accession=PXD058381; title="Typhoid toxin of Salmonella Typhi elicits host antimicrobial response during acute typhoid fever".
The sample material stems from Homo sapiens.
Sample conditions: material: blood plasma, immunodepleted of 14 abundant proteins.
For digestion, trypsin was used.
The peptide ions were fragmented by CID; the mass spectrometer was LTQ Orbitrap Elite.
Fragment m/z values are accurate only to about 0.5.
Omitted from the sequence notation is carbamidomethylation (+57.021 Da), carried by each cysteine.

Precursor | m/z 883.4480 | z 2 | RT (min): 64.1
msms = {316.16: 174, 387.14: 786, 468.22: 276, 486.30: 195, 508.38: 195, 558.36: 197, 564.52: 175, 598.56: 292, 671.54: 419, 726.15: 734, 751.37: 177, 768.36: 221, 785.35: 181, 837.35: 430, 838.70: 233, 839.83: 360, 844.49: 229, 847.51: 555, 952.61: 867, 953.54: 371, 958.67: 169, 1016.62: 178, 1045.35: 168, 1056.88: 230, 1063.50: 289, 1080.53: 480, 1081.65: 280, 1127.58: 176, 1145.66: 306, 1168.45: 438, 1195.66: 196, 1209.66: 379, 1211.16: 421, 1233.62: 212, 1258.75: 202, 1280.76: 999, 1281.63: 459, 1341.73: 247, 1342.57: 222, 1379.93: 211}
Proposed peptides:
1. (fo)-TGEAVAEKDSEITFIK (fair)
2. T(fo)GEAVAEKDSEITFIK (speculative)
The fragments leave the site open.
Assignments for the leading candidate:
y_4+ 508.38
y_7+ 837.35
y_8+ 952.61
y_9+ 1080.53
y_10+ 1209.66
y_11+ 1280.76
y_12+ 1379.93
y_13++ 726.15
b_3+ 316.16
b_4+ 387.14
b_5+ 486.30
b_10+ 1016.62
b_11+ 1145.66
b_12+ 1258.75
y_9-NH3+ 1063.50
b_5-H2O+ 468.22
b_11-H2O+ 1127.58
b_13-H2O+ 1341.73
y_8+ isotope 953.54
y_9+ isotope 1081.65
y_11+ isotope 1281.63
b_13-H2O+ isotope 1342.57